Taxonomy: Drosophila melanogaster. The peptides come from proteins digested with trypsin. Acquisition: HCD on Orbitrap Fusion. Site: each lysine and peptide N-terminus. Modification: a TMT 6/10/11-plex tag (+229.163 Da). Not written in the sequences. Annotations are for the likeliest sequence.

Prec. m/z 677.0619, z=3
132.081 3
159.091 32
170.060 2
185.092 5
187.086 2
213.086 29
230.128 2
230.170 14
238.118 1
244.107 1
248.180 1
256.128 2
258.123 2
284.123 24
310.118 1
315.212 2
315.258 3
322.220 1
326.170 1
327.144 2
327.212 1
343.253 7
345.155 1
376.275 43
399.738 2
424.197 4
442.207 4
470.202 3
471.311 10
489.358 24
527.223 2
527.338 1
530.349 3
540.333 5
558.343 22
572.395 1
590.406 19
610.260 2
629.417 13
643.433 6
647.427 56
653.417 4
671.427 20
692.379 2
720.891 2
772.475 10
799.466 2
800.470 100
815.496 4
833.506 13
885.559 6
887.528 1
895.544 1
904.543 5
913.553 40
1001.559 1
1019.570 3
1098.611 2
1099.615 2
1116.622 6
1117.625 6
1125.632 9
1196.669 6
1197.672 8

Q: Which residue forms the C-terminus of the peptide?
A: It is lysine (K).

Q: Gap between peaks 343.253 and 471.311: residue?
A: Observed 128.058, residue mass 128.059, matched to glutamine (Q).

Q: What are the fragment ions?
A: {"800.470": "b5", "647.427": "y4", "376.275": "y1", "913.553": "b6", "159.091": "immonium W", "213.086": "PD internal", "489.358": "y2", "284.123": "PDA internal", "558.343": "b3", "671.427": "b4", "590.406": "y3", "230.170": "whole tag", "629.417": "y4-H2O", "833.506": "y5", "471.311": "b2", "772.475": "a5", "1125.632": "b8", "1197.672": "b9 13C", "343.253": "b1", "643.433": "a4", "1117.625": "y8 13C", "1196.669": "b9", "1116.622": "y8", "885.559": "a6", "540.333": "b3-H2O", "904.543": "y6", "185.092": "PD-CO internal", "815.496": "y5-H2O", "653.417": "b4-H2O", "530.349": "a3", "1019.570": "y7", "470.202": "PDAW internal", "315.258": "a1", "1099.615": "y8-H2O 13C", "258.123": "AW internal", "1098.611": "y8-H2O", "230.128": "AW-CO internal", "327.144": "WGT-H2O internal", "315.212": "y4-H2O++", "527.223": "PDAWG internal", "572.395": "y3-H2O", "345.155": "WGT internal", "244.107": "WG internal", "1001.559": "y7-H2O", "326.170": "IPD internal", "895.544": "b6-H2O"}

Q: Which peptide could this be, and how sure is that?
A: LQSIEIPDAWGTIK
Posterior probability: 0.99